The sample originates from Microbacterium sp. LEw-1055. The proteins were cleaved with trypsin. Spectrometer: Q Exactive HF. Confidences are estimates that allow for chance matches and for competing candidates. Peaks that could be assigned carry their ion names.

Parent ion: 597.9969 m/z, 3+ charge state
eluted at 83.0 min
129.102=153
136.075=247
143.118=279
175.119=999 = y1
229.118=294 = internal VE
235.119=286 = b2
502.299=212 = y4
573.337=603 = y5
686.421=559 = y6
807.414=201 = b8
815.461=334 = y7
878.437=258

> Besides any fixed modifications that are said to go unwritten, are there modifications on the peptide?
Modifications to report: none.

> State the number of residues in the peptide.
The peptide has 17 residues.

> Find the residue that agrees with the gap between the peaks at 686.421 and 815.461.
A residue mass of 129.043, that of glutamate (E), matches the observed gap of 129.040.

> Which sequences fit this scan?
* PHTFPVAGAVELAVVER (confidence 0.99)